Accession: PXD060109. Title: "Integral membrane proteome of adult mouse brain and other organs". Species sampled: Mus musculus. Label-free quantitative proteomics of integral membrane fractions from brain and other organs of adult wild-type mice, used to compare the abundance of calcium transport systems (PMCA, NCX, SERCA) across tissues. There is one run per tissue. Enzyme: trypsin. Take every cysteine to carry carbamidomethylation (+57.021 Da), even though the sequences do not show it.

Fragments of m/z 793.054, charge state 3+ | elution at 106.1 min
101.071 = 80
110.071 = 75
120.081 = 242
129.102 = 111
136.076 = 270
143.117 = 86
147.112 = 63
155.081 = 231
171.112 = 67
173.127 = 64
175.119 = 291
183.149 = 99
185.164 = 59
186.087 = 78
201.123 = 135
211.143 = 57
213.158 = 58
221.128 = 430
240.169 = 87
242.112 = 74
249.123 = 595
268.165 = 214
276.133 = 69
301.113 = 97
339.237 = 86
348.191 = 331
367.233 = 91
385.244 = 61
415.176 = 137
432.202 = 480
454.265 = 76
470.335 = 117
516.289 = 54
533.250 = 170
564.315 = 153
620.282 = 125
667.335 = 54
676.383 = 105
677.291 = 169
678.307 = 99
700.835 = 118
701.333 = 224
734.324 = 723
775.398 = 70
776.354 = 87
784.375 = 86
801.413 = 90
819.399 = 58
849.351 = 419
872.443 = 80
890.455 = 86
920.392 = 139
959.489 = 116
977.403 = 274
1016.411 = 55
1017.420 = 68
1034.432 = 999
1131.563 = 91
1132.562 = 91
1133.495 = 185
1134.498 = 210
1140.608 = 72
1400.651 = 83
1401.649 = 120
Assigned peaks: 120.081 (imm(F)), 143.117 (int. VA-CO), 155.081 (int. PG), 171.112 (int. VA), 175.119 (y1), 185.164 (int. VL-CO), 186.087 (int. GGA), 213.158 (int. VL), 221.128 (a2), 242.112 (int. SPG), 249.123 (b2), 268.165 (int. PGL), 301.113 (int. GGAD), 348.191 (b3), 367.233 (int. PGLV), 415.176 (y3-NH3), 432.202 (y3), 533.250 (y4), 620.282 (y5), 700.835 (y15^2), 734.324 (y7), 801.413 (b8-H2O), 849.351 (y8), 872.443 (b9-H2O), 890.455 (b9), 920.392 (y9), 959.489 (b10-H2O), 977.403 (y10), 1016.411 (y11-H2O), 1017.420 (y11-H2O iso1), 1034.432 (y11), 1131.563 (b12), 1132.562 (b12 iso1), 1133.495 (y12), 1134.498 (y12 iso1), 1400.651 (y15), 1401.649 (y15 iso1)
Top hit: TFVLDGSVASPGLVGGADGGSTPCR
Reliability: almost certain, 99%
Could also be: nothing close
Mods: only the fixed ones
Calculated mass: 2376.1380 Da
Backbone bonds with an ion: 15 of 24
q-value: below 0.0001
Protein: Synemin (Synm, Q70IV5)
Observed mass: 2376.140 Da
Stretches of unproven order: T1-F2, L4-A9, P11-G12, P23-C24